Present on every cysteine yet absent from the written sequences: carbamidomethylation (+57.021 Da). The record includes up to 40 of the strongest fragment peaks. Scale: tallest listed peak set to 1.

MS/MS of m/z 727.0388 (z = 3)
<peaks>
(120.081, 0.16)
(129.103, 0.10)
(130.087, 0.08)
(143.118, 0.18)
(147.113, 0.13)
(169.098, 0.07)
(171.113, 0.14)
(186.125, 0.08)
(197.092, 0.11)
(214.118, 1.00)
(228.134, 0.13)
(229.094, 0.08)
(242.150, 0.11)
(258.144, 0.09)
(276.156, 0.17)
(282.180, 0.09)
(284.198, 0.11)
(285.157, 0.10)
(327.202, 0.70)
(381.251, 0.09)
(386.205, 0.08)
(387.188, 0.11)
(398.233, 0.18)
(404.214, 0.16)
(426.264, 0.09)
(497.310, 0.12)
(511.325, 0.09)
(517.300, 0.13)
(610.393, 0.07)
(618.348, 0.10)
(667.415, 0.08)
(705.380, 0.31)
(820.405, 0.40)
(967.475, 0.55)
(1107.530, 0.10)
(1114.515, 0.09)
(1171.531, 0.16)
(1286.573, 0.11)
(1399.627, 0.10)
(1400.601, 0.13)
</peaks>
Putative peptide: VNLVALGINNGM(+15.99)FDSTLQEK
Chance of being right: 0.99
Alternative assignments: none
PTMs: oxidation on M12
Formula: C94H155N25O32S
Calculated mass: 2178.0991 Da
Precursor error: -2.1 ppm
Bonds covered: 16 of 19
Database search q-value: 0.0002
Protein match: Carboxypeptidase (AO090012000706, Q2UC77)
Position in protein: 227-246
Taxon: Aspergillus oryzae
Measured neutral mass: 2178.095 Da
Stretches of unproven order: V1-N2, V4-A5
Explained peaks:
- b2, 214.118
- b3, 327.202
- y8, 967.475
- y7, 820.405
- y6, 705.380
- int(VA-CO), 143.118
- y2, 276.156
- y10, 1171.531
- y3, 404.214
- imm(F), 120.081
- int(VA), 171.113
- y1, 147.113
- int(NL), 228.134
- y4, 517.300
- b5, 497.310
- int(LQ), 242.150
- y3-NH3, 387.188
- b2-NH3, 197.092
- int(LVA), 284.198
- y5, 618.348
- y10-CH4SO, 1107.530
- y1-H2O, 129.103
- int(GIN), 285.157
- y12, 1399.627
- y2-H2O, 258.144
- y9, 1114.515
- b7, 667.415
- int(NN), 229.094
- y1-NH3, 130.087
- a2, 186.125
- y3-H2O, 386.205
- b6, 610.393

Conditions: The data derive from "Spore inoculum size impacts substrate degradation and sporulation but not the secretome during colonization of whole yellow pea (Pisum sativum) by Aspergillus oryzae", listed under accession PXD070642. Organisms in this study: Lathyrus oleraceus and Aspergillus oryzae RIB40. Sample conditions: material: aqueous extract of colonized pea; time: 7 days; medium: whole yellow pea (solid-state fermentation). The digestion used trypsin. MS/MS acquired on Orbitrap Exploris 480.